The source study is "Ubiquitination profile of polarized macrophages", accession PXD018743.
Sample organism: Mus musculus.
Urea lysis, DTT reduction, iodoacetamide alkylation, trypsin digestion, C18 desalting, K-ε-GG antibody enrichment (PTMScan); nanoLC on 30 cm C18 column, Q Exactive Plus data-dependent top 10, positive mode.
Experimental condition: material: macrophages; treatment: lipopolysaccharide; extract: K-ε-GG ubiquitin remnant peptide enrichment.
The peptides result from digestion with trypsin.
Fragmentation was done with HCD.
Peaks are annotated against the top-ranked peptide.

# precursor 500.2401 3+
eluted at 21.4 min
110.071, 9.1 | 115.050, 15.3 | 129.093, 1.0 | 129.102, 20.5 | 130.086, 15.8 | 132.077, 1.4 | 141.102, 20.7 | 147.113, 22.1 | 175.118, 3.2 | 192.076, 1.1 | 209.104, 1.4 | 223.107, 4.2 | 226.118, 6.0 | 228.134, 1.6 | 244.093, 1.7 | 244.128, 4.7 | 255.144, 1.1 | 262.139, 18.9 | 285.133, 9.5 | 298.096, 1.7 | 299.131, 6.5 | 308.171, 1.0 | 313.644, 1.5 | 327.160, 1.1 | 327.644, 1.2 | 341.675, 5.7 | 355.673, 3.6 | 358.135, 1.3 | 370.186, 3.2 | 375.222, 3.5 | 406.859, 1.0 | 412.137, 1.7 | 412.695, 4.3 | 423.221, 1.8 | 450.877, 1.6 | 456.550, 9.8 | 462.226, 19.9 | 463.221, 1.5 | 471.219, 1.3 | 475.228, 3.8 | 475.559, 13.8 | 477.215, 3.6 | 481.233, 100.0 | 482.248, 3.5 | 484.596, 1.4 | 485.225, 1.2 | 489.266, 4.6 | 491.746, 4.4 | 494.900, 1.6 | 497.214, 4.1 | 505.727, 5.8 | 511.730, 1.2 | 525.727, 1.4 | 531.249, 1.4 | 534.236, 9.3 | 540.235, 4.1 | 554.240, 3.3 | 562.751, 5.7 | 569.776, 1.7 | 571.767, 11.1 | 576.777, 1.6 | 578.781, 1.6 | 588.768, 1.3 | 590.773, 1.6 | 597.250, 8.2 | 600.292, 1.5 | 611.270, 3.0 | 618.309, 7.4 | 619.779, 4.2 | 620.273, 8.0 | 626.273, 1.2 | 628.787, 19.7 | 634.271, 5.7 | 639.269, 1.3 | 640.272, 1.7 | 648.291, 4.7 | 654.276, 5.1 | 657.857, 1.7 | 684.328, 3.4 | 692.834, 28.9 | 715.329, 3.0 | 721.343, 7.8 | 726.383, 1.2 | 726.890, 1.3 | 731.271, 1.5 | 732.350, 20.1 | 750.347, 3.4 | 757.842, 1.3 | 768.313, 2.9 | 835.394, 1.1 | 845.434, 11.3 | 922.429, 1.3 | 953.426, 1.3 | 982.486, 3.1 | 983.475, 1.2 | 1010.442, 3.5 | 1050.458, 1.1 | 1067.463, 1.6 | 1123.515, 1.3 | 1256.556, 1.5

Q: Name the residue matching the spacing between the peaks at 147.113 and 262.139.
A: A gap of 115.026 fits aspartate (D), residue mass 115.027.

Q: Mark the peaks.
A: y1 +K (147.113), y2 +D (262.139), y3 +I (375.222), y4 +N (489.266), y5 +E (618.309), y6 +N (732.350), y7 +L (845.434), y7^2+ (423.221), y8 +H (982.486), y8^2+ (491.746), y9^2+ +C(cam) (571.767), y10 +N (1256.556), y10^2+ (628.787), b4 (654.276), b4^2+ (327.644), b7 +LNE (1010.442), b7^2+ (505.727), b8^2+ +N (562.751), y1-H2O (129.102), y1-NH3 (130.086), y2-H2O (244.128), y5-H2O (600.292), y6-NH3 (715.329), y10-H2O^2+ (619.779), y10-NH3^2+ (620.273), b7-NH3^2+ (497.214), b8-NH3^2+ (554.240), internal NEN (358.135), internal NC(cam)H (412.137), internal LNEN (471.219), imm. H (110.071)

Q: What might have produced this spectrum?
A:
#1 K(gg)NC(cam)HLNENIDK [0.99]